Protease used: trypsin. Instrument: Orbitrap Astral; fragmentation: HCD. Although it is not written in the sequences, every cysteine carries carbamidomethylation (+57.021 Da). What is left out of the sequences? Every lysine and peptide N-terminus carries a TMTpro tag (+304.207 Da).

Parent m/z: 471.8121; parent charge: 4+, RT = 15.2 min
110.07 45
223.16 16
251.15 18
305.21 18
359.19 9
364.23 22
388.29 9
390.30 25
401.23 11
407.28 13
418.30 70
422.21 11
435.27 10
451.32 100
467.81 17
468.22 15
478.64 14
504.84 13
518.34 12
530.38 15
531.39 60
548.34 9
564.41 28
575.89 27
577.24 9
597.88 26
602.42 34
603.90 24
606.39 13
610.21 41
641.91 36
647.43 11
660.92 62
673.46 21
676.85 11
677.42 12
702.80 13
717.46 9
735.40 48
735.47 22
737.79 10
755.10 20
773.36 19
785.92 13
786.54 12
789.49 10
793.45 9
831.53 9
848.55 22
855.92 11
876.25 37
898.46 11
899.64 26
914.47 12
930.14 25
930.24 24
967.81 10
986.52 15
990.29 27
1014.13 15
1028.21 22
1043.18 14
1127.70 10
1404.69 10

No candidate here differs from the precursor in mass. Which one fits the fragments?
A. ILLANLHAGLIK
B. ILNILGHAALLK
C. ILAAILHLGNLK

ILAAILHLGNLK, choice C.

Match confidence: 99%
Identified fragments: y1 at 451.32 | b1 at 418.30 | b10^2+ at 660.92 | b2 at 531.39 | immonium H at 110.07 | y9^2+ at 641.91 | b3 at 602.42 | y2 at 564.41 | b6 at 899.64 | y8-17^2+ at 597.88 | a1 at 390.30 | b9^2+ at 603.90 | y4 at 735.47 | y5 at 848.55 | int(ILH) at 364.23 | b4 at 673.46 | whole tag at 305.21 | int(LH) at 251.15 | int(LH-28) at 223.16 | y8^2+ at 606.39 | b5 at 786.54 | y10^2+ at 677.42 | int(HLGN) at 422.21 | int(AILH) at 435.27 | b11^2+ at 717.46 | y5-17 at 831.53